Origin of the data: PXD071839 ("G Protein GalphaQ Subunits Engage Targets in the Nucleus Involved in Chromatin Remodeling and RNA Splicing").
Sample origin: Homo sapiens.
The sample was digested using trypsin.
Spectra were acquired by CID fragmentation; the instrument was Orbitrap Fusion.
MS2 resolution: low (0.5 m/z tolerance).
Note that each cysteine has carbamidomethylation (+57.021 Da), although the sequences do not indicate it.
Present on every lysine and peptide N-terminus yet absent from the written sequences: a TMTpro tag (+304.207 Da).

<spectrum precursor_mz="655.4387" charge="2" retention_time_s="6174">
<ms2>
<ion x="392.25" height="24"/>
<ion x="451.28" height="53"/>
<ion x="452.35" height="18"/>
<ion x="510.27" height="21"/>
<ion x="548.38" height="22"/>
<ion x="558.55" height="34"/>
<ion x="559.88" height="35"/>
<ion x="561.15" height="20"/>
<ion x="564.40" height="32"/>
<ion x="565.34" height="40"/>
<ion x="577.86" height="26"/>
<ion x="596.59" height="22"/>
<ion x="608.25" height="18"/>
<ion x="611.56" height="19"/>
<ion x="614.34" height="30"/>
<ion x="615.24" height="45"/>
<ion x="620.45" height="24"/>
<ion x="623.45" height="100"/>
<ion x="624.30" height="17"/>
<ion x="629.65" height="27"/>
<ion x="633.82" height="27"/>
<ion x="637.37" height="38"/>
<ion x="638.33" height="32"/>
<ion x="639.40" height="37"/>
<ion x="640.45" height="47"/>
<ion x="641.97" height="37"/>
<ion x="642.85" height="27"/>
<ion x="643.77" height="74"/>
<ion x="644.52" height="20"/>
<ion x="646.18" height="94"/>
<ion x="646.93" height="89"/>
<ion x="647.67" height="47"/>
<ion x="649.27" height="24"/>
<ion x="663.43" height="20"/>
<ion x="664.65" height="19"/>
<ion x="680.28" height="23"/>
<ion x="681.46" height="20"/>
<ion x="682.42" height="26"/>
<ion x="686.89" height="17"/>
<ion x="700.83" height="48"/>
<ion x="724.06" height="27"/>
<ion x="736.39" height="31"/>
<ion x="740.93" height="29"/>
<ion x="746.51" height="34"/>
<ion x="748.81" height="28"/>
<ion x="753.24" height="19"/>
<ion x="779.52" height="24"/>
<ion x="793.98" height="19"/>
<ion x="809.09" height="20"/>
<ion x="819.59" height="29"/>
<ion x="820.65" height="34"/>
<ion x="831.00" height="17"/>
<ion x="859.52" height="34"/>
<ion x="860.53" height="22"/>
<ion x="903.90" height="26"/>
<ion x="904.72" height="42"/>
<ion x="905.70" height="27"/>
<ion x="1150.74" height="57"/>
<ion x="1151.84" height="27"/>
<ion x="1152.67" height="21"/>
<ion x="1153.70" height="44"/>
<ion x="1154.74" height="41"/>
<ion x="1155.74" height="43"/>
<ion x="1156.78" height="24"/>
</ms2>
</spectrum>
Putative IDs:
1. SVGVVLK - 95%
Share of listed intensity explained: 18% | Protein: Low-density lipoprotein receptor-related protein 6 (LRP6, O75581) | Protein positions: 1047-1053 | Species: Homo sapiens
Matched peaks:
parent-H2O++ 646.18
y1 451.28
b6 859.52
b5 746.51
y2 564.40
y5 819.59
b1 392.25
b6 isotope 860.53
b3 548.38
y3 663.43
y1 isotope 452.35